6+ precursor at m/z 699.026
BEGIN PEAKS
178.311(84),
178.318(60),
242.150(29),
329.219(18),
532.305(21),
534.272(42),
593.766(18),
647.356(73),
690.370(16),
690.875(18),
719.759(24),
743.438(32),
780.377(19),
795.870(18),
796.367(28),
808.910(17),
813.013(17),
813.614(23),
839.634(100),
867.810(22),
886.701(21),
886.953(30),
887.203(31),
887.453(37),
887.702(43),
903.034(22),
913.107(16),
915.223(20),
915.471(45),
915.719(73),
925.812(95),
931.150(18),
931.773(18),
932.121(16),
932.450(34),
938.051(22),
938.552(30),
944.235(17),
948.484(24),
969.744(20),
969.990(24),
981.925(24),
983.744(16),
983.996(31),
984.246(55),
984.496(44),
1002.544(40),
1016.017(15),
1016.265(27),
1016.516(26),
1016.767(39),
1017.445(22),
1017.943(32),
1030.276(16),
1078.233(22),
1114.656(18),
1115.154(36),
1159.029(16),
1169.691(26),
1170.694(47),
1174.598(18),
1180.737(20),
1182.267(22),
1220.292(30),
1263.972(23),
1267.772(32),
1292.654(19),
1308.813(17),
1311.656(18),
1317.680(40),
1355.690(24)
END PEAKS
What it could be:
1. LQGSMLKPSSLVVVHPLAKPGADPC[Carbamidomethyl]LYQNGGC[Carbamidomethyl]EHIC[Carbamidomethyl]KK, 0.90
Molecular formula: C182H298N52O53S4 | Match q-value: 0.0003 | Protein match: Pro-epidermal growth factor (EGF, P01133) | Residues: 721-758 | Precursor neutral mass: 4188.112 Da
Peak annotations:
c6	647.36
c5	534.27
c22++ 13C	1115.15
c22+++	743.44
z17++ 13C	1017.94
c34+++	1220.29
c18++ 13C	938.55
b2	242.15
z21+++	796.37
y27+++	1016.52
z16++	981.93
c21+++	719.76
z17++	1017.45
c18++	938.05
c31+++	1078.23
z4	532.31
c22++	1114.66
z13++	795.87
c33+++	1174.60
z10++	593.77

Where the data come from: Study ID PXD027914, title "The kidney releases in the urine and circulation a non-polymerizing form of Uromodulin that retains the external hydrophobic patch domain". The sample was sourced from Homo sapiens. The sample: method: Orbitrap Fusion Lumos, trypsin digest, EThcD. Digest: trypsin. Fragment ions were generated by EThcD.